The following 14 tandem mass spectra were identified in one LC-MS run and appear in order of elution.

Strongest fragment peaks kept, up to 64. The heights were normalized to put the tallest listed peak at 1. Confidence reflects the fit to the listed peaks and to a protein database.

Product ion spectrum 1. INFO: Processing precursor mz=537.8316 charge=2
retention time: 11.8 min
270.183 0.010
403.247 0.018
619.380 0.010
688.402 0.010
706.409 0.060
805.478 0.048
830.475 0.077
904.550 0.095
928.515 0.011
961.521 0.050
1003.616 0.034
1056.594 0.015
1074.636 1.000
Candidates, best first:
- AVVVSKSGSLK	99%
Modified residues: none | Cleavages seen: 5 of 10 | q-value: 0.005 | Precursor neutral mass: 1073.649 Da
Fragment ions:
* 904.550 = y9
* 706.409 = y7
* 805.478 = y8
* 1003.616 = y10
* 403.247 = y8²⁺
* 688.402 = y7-H2O
* 270.183 = b3
* 619.380 = y6

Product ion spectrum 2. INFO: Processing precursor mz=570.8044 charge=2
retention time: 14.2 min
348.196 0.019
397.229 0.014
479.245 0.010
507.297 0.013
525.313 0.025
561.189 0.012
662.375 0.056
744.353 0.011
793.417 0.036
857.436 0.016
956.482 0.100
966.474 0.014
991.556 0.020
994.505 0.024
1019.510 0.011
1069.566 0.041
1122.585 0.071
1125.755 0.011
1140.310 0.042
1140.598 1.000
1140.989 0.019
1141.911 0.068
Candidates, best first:
- ALYMHQLHK	99%
Modified residues: none | Cleavages seen: 8 of 8 | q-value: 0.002 | Precursor neutral mass: 1139.594 Da
Fragment ions:
* 1140.598 = parent
* 956.482 = y7
* 662.375 = y5
* 1069.566 = y8
* 793.417 = y6
* 525.313 = y4
* 994.505 = b8
* 348.196 = b3
* 857.436 = b7
* 744.353 = b6

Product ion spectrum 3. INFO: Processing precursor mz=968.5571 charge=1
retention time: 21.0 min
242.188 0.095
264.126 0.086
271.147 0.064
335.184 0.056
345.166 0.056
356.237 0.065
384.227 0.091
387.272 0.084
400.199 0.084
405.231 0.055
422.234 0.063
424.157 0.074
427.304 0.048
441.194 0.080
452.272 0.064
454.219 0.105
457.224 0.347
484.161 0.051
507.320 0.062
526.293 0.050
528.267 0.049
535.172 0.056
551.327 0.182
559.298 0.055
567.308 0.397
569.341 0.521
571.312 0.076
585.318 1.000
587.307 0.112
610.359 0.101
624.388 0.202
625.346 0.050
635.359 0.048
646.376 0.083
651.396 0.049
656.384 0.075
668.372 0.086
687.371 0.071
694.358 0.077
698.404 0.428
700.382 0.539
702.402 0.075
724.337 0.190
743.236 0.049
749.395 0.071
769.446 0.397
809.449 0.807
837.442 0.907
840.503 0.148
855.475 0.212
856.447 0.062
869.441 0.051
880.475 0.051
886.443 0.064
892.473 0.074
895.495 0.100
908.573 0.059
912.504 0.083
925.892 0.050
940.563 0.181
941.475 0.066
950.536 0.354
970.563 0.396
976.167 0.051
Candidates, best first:
- AQAIKGMHI	90%
Modified residues: none | Cleavages seen: 7 of 8 | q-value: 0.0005 | Precursor neutral mass: 967.550 Da
Fragment ions:
* 585.318 = y5
* 837.442 = b8
* 809.449 = a8
* 700.382 = b7
* 569.341 = b6
* 698.404 = y6
* 769.446 = y7
* 950.536 = parent-H2O
* 457.224 = y4
* 551.327 = b6-H2O
* 454.219 = int(KGMH)
* 242.188 = int(IK)
* 384.227 = b4
* 400.199 = y3
* 880.475 = y8-NH3

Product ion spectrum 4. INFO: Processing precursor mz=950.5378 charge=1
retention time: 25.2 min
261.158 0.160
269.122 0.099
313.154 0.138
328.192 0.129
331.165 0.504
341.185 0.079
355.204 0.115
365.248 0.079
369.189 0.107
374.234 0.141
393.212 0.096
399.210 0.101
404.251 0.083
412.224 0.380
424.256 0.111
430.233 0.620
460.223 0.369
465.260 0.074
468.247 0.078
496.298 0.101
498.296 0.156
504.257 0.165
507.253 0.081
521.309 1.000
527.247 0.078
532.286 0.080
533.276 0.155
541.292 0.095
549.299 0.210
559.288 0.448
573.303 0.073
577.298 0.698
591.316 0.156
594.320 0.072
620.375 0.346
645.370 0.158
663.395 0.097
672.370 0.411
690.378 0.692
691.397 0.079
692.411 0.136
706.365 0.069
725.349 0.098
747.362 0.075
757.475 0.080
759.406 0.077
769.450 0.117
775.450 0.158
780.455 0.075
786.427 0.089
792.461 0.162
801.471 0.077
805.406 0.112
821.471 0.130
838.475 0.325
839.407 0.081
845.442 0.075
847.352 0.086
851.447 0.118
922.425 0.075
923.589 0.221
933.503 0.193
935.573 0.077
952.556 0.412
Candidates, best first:
- GTTAVFINK	99%
Modified residues: none | Cleavages seen: 6 of 8 | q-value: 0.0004 | Precursor neutral mass: 949.531 Da
Fragment ions:
* 521.309 = y4
* 577.298 = b6
* 690.378 = b7
* 430.233 = b5
* 331.165 = b4
* 559.288 = b6-H2O
* 672.370 = b7-H2O
* 412.224 = b5-H2O
* 620.375 = y5
* 549.299 = a6
* 933.503 = parent-NH3
* 792.461 = y7
* 261.158 = y2
* 775.450 = y7-NH3
* 374.234 = y3
* 313.154 = b4-H2O
* 786.427 = b8-H2O
* 691.397 = y6

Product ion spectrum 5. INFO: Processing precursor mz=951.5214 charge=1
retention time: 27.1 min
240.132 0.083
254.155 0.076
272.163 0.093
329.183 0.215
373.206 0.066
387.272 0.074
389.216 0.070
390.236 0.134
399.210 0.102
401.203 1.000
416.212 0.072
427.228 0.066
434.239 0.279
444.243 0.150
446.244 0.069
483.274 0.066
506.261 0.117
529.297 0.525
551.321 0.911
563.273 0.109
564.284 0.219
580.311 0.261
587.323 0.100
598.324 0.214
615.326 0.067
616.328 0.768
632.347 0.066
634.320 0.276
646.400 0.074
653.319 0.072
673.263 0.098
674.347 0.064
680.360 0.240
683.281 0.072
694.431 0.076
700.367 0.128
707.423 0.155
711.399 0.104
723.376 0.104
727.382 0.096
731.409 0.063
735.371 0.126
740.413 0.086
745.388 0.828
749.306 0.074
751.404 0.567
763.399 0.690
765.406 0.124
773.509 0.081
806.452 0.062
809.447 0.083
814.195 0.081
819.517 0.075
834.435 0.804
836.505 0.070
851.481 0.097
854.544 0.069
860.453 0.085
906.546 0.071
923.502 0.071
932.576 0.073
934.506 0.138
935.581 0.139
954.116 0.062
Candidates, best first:
- TVAEKSFAV	99%
Modified residues: none | Cleavages seen: 7 of 8 | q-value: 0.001 | Precursor neutral mass: 950.514 Da
Fragment ions:
* 401.203 = b4
* 551.321 = y5
* 745.388 = b7-H2O
* 834.435 = b8
* 616.328 = b6
* 763.399 = b7
* 751.404 = y7
* 529.297 = b5
* 434.239 = int(KSFA)
* 680.360 = y6
* 329.183 = int(AEK)
* 598.324 = b6-H2O
* 272.163 = b3
* 416.212 = int(AEKS)
* 373.206 = a4
* 806.452 = a8

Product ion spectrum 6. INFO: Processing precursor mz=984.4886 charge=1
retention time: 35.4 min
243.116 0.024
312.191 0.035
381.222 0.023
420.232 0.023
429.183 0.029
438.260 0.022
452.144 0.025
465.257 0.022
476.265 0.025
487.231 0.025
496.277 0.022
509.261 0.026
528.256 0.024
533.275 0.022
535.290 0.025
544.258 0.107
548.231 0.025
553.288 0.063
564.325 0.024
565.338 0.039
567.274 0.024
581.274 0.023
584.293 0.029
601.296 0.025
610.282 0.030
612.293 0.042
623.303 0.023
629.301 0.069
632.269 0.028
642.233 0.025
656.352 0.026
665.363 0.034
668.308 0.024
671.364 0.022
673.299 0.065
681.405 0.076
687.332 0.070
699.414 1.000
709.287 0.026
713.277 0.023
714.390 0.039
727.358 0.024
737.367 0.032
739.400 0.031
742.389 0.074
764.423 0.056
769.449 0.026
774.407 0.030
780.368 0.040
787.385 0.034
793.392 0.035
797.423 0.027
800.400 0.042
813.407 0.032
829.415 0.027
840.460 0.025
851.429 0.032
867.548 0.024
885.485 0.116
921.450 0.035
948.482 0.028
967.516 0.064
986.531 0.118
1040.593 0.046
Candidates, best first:
- TPIEGMLSH	90%
Modified residues: none | Cleavages seen: 6 of 8 | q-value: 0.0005 | Precursor neutral mass: 983.481 Da
Fragment ions:
* 544.258 = y5
* 742.389 = b7
* 629.301 = b6
* 673.299 = y6
* 714.390 = a7
* 312.191 = b3
* 829.415 = b8
* 487.231 = y4
* 601.296 = a6
* 243.116 = y2

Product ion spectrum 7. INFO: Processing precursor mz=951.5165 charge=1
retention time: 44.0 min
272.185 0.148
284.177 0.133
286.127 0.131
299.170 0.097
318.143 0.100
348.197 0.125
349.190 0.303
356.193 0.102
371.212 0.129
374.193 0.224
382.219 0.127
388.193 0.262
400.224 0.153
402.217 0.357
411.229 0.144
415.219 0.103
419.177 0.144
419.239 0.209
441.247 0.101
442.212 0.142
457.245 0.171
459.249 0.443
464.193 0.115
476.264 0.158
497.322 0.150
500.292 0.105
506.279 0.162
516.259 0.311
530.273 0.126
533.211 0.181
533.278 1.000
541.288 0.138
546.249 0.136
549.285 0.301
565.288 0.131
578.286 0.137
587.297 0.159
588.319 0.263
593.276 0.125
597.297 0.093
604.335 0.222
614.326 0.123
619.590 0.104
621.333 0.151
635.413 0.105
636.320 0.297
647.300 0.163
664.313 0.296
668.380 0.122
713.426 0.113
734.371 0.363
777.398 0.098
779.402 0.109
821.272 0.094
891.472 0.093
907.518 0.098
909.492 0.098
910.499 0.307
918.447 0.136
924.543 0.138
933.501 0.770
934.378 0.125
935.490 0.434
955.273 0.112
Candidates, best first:
- SLFAGGMLR	99%
Modified residues: none | Cleavages seen: 6 of 8 | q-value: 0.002 | Precursor neutral mass: 950.509 Da
Fragment ions:
* 533.278 = b6
* 933.501 = parent-H2O
* 459.249 = y4-NH3
* 734.371 = y7-NH3
* 516.259 = y5-NH3
* 636.320 = a7
* 664.313 = b7
* 604.335 = y6
* 419.239 = b4
* 587.297 = y6-NH3
* 476.264 = b5
* 348.197 = b3
* 777.398 = b8

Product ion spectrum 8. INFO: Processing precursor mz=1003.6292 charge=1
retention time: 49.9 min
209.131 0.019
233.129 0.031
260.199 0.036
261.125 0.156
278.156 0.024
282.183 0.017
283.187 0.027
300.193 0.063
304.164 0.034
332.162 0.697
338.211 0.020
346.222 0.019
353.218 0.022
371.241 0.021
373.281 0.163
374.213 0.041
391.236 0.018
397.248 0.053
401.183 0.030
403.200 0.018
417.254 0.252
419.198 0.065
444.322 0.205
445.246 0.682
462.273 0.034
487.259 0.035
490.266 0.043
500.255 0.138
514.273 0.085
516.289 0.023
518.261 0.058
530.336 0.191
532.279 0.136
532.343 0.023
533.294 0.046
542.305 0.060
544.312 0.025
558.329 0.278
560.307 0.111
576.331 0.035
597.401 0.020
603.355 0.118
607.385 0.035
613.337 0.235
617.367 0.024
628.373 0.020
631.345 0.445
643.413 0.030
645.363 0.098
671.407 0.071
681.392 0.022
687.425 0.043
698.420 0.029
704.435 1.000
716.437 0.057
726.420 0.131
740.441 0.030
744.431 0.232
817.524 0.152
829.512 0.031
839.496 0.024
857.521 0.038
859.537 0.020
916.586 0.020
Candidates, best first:
- SVLPYALIK	99%
Modified residues: none | Cleavages seen: 8 of 8 | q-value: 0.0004 | Precursor neutral mass: 1002.622 Da
Fragment ions:
* 704.435 = y6
* 332.162 = int(PYA)
* 445.246 = int(LPYA)
* 631.345 = b6
* 558.329 = int(PYALI)
* 613.337 = b6-H2O
* 744.431 = b7
* 444.322 = y4
* 373.281 = y3
* 261.125 = int(PY)
* 817.524 = y7
* 726.420 = b7-H2O
* 603.355 = a6
* 560.307 = b5
* 300.193 = b3
* 542.305 = b5-H2O
* 716.437 = a7
* 397.248 = b4
* 687.425 = y6-NH3
* 374.213 = int(LPY)
* 857.521 = b8
* 260.199 = y2
* 607.385 = y5
* 829.512 = a8
* 233.129 = int(PY-CO)
* 839.496 = b8-H2O
* 916.586 = y8

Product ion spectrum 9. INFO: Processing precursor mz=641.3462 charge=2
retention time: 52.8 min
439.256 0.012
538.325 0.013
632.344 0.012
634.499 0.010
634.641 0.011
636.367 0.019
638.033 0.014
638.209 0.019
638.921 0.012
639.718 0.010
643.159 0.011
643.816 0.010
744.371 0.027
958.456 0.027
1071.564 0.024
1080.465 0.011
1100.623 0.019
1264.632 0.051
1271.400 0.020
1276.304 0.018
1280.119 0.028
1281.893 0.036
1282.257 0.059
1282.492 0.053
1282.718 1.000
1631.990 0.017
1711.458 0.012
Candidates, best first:
- PIIDVVRSGYY	90%
Modified residues: none | Cleavages seen: 5 of 10 | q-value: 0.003 | Precursor neutral mass: 1280.678 Da
Fragment ions:
* 958.456 = y8
* 744.371 = y6
* 1071.564 = y9
* 1100.623 = b10
* 538.325 = b5
* 439.256 = b4
* 632.344 = parent-H2O²⁺

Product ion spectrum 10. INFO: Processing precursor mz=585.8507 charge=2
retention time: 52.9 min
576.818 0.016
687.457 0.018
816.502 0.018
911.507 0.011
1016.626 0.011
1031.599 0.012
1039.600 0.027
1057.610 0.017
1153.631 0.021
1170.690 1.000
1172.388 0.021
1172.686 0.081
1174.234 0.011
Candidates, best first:
- GPSLEWLKKL	90%
Modified residues: none | Cleavages seen: 5 of 9 | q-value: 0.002 | Precursor neutral mass: 1169.687 Da
Fragment ions:
* 1170.690 = parent
* 1039.600 = b9
* 816.502 = y6
* 687.457 = y5
* 911.507 = b8
* 1016.626 = y8

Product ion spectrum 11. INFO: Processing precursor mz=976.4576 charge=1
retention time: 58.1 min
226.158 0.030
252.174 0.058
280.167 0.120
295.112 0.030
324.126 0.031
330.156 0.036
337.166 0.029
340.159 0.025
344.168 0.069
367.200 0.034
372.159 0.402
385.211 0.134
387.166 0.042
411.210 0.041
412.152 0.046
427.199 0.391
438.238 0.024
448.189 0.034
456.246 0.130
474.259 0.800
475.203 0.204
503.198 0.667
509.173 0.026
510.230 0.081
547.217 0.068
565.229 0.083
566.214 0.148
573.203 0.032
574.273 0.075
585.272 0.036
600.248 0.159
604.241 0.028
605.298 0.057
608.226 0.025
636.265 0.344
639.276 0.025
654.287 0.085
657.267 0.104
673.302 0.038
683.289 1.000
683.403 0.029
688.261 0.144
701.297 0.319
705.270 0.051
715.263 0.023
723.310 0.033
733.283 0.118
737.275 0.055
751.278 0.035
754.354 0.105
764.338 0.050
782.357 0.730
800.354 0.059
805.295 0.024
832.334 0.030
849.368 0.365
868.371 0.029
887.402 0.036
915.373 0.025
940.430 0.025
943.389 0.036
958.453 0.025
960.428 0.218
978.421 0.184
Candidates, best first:
- (-17.03)-QPYMPTVSA	99%
Modified residues: cyclisation to pyroglutamate on the N-terminus | Cleavages seen: 6 of 8 | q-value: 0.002 | Precursor neutral mass: 975.450 Da
Fragment ions:
* 683.289 = b6-H2O
* 474.259 = y5
* 782.357 = b7-H2O
* 503.198 = b4
* 372.159 = b3
* 701.297 = b6
* 475.203 = a4
* 600.248 = b5
* 385.211 = int(PTVS)
* 456.246 = y5-H2O
* 344.168 = a3
* 800.354 = b7
* 605.298 = y6
* 673.302 = a6
* 887.402 = b8
* 295.112 = int(YM)
* 958.453 = parent-H2O

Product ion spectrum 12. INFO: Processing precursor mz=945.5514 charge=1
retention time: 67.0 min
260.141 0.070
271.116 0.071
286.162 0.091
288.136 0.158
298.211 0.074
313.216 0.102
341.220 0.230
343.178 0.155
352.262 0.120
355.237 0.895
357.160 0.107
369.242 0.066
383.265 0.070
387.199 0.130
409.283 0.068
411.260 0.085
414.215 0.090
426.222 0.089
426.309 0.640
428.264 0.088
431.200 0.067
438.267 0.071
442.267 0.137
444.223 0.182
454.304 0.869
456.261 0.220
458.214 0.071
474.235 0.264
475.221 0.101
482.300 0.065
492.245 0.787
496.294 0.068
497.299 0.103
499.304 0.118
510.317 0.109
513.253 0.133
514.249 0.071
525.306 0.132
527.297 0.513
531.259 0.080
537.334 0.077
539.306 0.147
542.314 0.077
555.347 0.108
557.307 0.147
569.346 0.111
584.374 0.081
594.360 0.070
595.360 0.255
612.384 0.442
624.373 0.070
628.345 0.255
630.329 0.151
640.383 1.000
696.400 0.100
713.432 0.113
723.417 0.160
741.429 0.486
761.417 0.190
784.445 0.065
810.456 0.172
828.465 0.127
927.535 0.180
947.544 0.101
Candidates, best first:
- ALLGVWTSV	99%
Modified residues: none | Cleavages seen: 7 of 8 | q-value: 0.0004 | Precursor neutral mass: 944.544 Da
Fragment ions:
* 640.383 = b6
* 355.237 = b4
* 454.304 = b5
* 492.245 = y4
* 426.309 = a5
* 741.429 = b7
* 612.384 = a6
* 474.235 = y4-H2O
* 456.261 = int(LGVW)
* 761.417 = y7
* 444.223 = int(GVWT)
* 927.535 = parent-H2O
* 810.456 = b8-H2O
* 723.417 = b7-H2O
* 288.136 = int(WT)
* 343.178 = int(GVW)
* 630.329 = y6-H2O
* 387.199 = int(VWT)
* 828.465 = b8
* 713.432 = a7
* 298.211 = b3
* 383.265 = int(LLGV)
* 260.141 = int(WT-CO)

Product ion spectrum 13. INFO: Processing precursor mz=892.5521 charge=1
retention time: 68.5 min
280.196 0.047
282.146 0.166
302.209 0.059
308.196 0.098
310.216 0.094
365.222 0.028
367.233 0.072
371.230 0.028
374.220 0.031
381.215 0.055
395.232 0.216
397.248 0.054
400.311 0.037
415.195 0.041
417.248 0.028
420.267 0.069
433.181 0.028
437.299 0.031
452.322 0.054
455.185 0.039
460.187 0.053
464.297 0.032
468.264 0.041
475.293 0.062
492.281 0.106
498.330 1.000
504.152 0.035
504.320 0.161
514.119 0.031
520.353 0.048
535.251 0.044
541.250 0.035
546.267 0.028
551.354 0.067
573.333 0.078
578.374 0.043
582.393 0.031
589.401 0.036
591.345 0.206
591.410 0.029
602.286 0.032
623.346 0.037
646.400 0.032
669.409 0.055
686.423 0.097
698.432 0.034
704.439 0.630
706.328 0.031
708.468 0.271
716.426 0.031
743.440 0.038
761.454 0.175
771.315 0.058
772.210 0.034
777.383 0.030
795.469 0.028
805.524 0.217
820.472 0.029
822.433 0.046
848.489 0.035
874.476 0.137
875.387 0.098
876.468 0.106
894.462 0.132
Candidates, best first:
- SPPLPVLGL	99%
Modified residues: none | Cleavages seen: 8 of 8 | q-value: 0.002 | Precursor neutral mass: 891.545 Da
Fragment ions:
* 498.330 = y5
* 704.439 = b7
* 708.468 = y7
* 805.524 = y8
* 395.232 = b4
* 591.345 = b6
* 761.454 = b8
* 282.146 = b3
* 504.320 = int(PPLPV)
* 492.281 = b5
* 308.196 = int(PPL)
* 686.423 = b7-H2O
* 310.216 = int(LPV)
* 573.333 = b6-H2O
* 367.233 = a4
* 302.209 = y3
* 520.353 = int(PLPVL)
* 743.440 = b8-H2O

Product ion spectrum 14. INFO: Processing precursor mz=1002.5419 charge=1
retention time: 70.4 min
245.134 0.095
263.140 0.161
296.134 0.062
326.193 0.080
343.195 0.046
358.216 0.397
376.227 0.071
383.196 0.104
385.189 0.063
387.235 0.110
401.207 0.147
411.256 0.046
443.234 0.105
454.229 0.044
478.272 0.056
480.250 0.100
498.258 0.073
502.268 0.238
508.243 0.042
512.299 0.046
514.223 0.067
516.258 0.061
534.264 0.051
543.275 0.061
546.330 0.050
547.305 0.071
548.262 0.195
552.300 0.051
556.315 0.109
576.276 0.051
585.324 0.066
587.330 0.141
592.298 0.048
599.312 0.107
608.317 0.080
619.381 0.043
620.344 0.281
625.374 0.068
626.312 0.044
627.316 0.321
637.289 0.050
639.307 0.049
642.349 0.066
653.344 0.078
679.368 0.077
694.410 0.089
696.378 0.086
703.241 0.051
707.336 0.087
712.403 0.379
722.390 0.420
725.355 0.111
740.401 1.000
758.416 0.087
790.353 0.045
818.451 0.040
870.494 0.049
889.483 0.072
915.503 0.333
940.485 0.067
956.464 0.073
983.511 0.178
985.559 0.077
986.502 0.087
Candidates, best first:
- SPPTPFLPF	99%
Modified residues: none | Cleavages seen: 6 of 8 | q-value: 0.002 | Precursor neutral mass: 1001.535 Da
Fragment ions:
* 740.401 = b7
* 722.390 = b7-H2O
* 358.216 = y3-H2O
* 712.403 = a7
* 915.503 = y8
* 627.316 = b6
* 620.344 = y5
* 263.140 = y2
* 556.315 = int(PTPFL)
* 443.234 = int(PTPF)
* 383.196 = b4
* 480.250 = b5
* 245.134 = y2-H2O
* 376.227 = y3
* 818.451 = y7

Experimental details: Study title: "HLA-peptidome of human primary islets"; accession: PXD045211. In terms of species, the sample is from Homo sapiens. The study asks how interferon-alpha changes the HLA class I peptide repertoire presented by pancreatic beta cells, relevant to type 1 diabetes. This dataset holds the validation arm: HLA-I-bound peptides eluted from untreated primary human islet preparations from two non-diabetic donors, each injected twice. Recorded for this sample: material: pancreatic islets; clinical group: non-diabetic donor; treatment: none (untreated); extract: HLA class I-bound peptides (W6/32 immunoprecipitation). Enzyme: none (no digestion step). These spectra were measured on timsTOF SCP.